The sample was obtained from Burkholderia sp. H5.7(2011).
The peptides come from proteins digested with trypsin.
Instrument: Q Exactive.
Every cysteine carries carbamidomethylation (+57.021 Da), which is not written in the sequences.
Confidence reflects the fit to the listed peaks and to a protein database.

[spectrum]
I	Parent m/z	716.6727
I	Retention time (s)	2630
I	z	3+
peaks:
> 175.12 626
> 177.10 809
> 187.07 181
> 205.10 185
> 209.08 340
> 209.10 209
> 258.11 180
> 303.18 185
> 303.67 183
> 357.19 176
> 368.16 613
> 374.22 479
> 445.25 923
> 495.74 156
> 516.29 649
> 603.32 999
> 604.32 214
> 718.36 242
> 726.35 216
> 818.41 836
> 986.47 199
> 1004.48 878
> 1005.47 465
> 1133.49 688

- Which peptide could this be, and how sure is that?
  GFYFTSALQEGETNSAAAQR
Confidence: 99%

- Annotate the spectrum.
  {"y(1)": 175.12, "y(2)": 303.18, "y(3)": 374.22, "y(4)": 445.25, "y(5)": 516.29, "y(6)": 603.32, "y(8)": 818.41, "y(10)": 1004.48, "b(2)": 205.10, "b(3)": 368.16, "y(3)-NH3": 357.19, "y(10)-H2O": 986.47, "a(2)": 177.10, "int EG": 187.07, "int QE": 258.11}

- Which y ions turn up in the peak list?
  y1, y2, y3, y4, y5, y6, y8 and y10.

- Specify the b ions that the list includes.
  b2 and b3.

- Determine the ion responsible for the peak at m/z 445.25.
  m/z 445.25 is identified as y(4), representing the last 4 residues (AAQR), charge 1+.

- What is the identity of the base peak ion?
  The signal at m/z 603.32 is annotated y(6): the last 6 residues (SAAAQR), charge 1+.